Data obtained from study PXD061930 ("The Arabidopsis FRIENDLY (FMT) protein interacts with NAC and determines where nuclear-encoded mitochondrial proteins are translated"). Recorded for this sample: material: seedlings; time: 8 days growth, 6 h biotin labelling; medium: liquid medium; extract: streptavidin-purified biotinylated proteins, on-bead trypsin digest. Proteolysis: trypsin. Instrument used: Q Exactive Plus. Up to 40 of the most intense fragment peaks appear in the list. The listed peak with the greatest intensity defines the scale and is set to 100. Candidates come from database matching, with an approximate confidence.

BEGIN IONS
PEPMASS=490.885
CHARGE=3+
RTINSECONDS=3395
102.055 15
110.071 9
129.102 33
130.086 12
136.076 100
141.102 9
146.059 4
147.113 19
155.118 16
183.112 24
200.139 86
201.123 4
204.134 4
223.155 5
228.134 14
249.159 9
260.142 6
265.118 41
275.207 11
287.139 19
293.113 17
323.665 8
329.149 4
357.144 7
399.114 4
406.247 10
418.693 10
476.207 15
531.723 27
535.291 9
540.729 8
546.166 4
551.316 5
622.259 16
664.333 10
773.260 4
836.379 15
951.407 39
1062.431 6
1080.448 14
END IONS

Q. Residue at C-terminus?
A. K (lysine).

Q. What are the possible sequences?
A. {"NLYEDGDEEMKK": "very high"}

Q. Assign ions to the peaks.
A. 102.06 imm. E, 129.10 y1-H2O, 130.09 y1-NH3, 136.08 imm. Y, 147.11 y1, 200.14 a2, 228.13 b2, 260.14 internal MK, 265.12 internal YE-CO, 275.21 y2, 293.11 internal YE, 323.67 y5-H2O^2+, 406.25 y3, 418.69 y7^2+, 476.21 y8^2+, 531.72 y9-H2O^2+, 535.29 y4, 540.73 y9^2+, 622.26 y10^2+, 664.33 y5, 836.38 y7, 951.41 y8, 1062.43 y9-H2O, 1080.45 y9

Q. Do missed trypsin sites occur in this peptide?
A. 1, C-terminal to K11.

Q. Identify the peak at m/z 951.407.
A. m/z 951.407 represents y8, namely the last 8 residues (DGDEEMKK), charge 1+.

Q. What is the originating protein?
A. Calcyclin-binding protein (At1g30070, F4I4Q9), residues 197 to 208 (other genes whose proteins hold it: 3).

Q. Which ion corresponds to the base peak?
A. m/z 136.076: imm. Y, the immonium ion of tyrosine.